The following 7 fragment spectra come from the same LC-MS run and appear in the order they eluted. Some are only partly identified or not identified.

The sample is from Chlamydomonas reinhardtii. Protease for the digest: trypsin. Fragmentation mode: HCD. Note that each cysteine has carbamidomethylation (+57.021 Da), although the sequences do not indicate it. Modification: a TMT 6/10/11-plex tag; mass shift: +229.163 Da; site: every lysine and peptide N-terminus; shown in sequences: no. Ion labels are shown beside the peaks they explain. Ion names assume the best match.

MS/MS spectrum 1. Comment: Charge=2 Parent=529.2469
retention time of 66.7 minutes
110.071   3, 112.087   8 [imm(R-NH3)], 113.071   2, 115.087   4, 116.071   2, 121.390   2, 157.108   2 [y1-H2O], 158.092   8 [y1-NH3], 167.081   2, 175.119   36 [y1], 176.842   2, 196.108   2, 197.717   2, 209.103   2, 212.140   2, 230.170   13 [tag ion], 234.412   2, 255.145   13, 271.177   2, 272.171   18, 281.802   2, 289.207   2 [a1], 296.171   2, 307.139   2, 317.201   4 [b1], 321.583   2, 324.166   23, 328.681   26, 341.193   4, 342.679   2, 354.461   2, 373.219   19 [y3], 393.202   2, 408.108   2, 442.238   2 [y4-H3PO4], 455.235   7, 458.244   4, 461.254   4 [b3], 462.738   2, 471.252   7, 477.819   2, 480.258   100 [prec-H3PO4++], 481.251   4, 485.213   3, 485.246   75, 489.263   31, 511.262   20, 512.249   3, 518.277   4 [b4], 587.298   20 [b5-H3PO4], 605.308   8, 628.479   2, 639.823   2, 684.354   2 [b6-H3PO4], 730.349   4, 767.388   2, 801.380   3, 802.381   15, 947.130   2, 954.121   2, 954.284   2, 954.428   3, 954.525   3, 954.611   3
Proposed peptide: SSGGS(+79.97)PTR (moderate, 70%)
Measured neutral mass: 1056.479 Da

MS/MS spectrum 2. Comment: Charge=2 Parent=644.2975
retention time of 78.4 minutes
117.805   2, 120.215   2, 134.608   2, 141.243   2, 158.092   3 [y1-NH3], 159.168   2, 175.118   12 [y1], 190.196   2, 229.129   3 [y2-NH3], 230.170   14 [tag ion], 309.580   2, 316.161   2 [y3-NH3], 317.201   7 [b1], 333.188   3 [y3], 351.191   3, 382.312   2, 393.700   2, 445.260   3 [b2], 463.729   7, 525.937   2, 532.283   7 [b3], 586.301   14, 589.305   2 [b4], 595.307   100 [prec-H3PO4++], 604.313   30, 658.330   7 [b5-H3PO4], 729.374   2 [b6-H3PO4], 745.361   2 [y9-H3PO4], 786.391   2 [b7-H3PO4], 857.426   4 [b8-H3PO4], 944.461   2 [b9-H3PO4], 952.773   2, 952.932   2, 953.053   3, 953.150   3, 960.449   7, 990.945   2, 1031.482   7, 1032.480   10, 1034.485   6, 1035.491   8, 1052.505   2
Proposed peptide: SQSGS(+79.97)AGASAR (strong, 85%); SQS(+79.97)GSAGASAR (very weak, 15%)
Chemical formula: C44[13C]4H84N16[15N]O22P
Measured neutral mass: 1286.580 Da
Residues the ladder does not order: S5-A8, S9-A10

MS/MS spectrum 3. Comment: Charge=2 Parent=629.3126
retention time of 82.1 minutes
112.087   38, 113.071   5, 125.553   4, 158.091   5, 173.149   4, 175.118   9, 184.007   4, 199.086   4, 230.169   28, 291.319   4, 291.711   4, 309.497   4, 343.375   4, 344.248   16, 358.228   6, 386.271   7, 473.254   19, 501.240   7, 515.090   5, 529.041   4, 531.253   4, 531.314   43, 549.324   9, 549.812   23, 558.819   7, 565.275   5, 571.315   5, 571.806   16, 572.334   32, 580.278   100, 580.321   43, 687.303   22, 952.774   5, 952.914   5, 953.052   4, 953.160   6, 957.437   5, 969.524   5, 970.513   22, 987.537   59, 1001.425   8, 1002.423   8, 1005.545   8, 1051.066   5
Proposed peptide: unidentified
Measured neutral mass: 1256.611 Da

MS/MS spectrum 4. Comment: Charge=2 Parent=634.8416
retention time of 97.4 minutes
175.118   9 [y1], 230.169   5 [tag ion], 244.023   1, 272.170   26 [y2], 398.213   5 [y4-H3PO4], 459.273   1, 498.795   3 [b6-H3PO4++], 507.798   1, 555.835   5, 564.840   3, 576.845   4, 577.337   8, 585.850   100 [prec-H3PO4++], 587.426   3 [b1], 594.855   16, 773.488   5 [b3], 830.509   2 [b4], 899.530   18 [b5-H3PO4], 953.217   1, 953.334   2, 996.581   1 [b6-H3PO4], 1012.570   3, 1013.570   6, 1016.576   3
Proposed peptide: KGEGS(+79.97)PR (strong, 90%)
Chemical formula: C45[13C]8H92N13[15N]2O18P
Measured neutral mass: 1267.669 Da
Residues the ladder does not order: G2-E3

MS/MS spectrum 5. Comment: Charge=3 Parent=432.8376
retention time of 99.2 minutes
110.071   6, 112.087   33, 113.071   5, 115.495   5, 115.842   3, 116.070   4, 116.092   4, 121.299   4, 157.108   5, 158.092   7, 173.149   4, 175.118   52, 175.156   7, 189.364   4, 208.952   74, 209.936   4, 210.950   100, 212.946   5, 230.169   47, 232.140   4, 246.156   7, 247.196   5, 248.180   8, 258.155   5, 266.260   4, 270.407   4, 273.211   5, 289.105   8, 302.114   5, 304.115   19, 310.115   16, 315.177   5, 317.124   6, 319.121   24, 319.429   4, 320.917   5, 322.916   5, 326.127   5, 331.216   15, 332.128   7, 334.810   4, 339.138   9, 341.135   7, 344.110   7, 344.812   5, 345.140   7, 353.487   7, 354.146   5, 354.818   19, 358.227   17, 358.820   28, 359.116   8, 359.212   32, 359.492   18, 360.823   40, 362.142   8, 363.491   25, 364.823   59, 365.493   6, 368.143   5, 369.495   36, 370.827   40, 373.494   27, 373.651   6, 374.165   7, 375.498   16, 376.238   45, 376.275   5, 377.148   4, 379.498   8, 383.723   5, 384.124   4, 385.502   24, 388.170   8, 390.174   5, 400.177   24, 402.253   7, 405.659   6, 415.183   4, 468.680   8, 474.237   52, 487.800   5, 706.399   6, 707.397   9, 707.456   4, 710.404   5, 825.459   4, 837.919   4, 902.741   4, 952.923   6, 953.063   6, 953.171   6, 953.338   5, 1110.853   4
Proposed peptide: unassigned
Measured neutral mass: 1295.491 Da

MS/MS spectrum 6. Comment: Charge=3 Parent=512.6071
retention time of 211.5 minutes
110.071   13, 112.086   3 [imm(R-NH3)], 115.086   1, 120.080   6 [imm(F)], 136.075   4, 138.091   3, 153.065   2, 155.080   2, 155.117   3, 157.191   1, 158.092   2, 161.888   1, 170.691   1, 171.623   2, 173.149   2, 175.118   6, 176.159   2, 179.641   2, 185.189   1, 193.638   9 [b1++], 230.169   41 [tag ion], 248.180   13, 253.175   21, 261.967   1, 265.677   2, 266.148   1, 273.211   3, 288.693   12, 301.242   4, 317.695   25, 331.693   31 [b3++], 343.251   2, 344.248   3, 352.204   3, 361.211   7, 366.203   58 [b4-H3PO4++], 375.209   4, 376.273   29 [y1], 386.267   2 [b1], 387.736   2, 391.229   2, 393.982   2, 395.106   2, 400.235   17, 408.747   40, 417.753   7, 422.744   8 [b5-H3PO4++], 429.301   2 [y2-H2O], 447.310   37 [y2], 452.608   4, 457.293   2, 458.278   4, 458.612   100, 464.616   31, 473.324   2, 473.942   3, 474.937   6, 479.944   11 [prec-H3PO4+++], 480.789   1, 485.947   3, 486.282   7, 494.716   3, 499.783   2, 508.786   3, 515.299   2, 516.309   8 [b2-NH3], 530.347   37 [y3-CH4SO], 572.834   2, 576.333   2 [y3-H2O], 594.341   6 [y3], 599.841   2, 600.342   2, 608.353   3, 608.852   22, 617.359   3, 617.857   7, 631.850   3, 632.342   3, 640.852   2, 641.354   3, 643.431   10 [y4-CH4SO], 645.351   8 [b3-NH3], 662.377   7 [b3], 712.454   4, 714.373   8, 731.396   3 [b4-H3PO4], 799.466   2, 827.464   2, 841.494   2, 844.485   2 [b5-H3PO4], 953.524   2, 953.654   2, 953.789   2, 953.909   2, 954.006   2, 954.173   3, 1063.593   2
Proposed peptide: RFES(+79.97)IM(+15.99)AK (strong, 85%)
Chemical formula: C59[13C]8H113N14[15N]2O20PS
Measured neutral mass: 1534.799 Da
Residues the ladder does not order: F2-E3, S4-I5

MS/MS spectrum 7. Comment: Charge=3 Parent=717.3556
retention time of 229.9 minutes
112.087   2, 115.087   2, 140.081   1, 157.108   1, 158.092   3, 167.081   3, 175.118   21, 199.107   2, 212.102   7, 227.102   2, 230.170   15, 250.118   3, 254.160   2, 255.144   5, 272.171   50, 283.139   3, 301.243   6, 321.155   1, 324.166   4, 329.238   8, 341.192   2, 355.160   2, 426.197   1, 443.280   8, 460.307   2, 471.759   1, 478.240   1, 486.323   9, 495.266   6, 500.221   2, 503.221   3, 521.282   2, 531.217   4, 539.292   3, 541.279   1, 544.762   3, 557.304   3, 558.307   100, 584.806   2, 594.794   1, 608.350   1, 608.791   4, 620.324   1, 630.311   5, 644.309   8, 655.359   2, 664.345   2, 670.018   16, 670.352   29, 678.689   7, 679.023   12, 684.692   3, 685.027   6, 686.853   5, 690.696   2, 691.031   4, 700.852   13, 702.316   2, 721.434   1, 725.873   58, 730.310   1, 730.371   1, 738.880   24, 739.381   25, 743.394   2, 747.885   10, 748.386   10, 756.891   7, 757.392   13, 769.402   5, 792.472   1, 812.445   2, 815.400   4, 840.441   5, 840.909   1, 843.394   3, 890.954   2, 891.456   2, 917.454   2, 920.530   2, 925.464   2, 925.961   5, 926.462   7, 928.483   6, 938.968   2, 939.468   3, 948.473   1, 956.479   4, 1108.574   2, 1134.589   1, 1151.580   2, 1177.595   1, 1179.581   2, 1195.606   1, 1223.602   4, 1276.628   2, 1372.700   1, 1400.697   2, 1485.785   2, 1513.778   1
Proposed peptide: none found
Measured neutral mass: 2149.045 Da